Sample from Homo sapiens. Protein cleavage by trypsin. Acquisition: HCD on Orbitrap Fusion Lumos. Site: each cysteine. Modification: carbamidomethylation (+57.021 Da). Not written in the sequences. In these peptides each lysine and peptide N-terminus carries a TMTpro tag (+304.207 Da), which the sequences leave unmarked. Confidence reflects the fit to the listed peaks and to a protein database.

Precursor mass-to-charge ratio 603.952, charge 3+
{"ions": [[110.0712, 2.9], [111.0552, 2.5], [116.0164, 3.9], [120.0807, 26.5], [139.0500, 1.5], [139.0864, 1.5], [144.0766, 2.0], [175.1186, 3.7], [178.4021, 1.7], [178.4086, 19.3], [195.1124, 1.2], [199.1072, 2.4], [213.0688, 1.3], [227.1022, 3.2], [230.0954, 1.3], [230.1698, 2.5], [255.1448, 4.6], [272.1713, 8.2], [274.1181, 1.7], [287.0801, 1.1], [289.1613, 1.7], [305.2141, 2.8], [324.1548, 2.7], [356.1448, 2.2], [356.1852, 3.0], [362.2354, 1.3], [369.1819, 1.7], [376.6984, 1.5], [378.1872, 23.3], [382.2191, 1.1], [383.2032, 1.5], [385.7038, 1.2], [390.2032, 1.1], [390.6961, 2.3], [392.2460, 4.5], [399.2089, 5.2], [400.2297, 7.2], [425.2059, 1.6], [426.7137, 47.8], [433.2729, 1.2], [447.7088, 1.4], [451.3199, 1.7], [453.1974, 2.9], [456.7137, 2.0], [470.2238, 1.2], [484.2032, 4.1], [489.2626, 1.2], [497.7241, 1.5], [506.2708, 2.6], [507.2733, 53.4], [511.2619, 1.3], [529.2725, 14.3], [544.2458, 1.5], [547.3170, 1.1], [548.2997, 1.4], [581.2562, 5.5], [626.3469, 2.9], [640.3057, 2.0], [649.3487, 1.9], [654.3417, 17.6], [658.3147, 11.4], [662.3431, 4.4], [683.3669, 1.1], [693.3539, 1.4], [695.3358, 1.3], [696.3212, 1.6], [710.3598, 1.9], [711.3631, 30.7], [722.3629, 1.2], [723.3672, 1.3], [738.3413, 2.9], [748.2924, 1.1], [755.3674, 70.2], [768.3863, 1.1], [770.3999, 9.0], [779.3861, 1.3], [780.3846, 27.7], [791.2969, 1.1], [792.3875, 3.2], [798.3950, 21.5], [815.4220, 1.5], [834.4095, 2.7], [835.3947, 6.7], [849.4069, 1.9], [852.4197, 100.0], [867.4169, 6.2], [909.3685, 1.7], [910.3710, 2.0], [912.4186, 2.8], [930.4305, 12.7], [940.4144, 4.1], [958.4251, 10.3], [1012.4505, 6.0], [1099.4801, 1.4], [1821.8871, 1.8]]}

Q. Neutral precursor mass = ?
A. A neutral mass of 1808.834 Da follows from (m/z − 1.00728) × 3.

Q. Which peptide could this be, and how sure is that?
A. SDFGSCPPEEQPR
Match confidence: very strong, 99%

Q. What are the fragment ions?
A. 120.0807 imm(F) | 175.1186 y_1 | 195.1124 internal PP | 199.1072 internal PE-CO | 227.1022 internal PE | 255.1448 y_2-NH3 | 272.1713 y_2 | 305.2141 whole tag | 324.1548 internal PPE | 356.1448 internal PEE | 369.1819 y_6-H2O++ | 378.1872 y_6++ | 382.2191 y_3-H2O | 383.2032 y_3-NH3 | 392.2460 b_1 | 400.2297 y_3 | 426.7137 y_7++ | 453.1974 internal PPEE | 484.2032 internal PEEQ | 489.2626 b_2-H2O | 497.7241 y_8-H2O++ | 507.2733 b_2 | 511.2619 y_4-H2O | 529.2725 y_4 | 581.2562 internal PPEEQ | 626.3469 a_3 | 640.3057 y_5-H2O | 654.3417 b_3 | 658.3147 y_5 | 683.3669 a_4 | 693.3539 b_4-H2O | 711.3631 b_4 | 738.3413 y_6-NH3 | 755.3674 y_6 | 770.3999 a_5 | 780.3846 b_5-H2O | 798.3950 b_5 | 834.4095 y_7-H2O | 835.3947 y_7-NH3 | 852.4197 y_7 | 930.4305 a_6 | 940.4144 b_6-H2O | 958.4251 b_6 | 1012.4505 y_8 | 1099.4801 y_9

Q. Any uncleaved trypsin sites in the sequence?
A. It has none.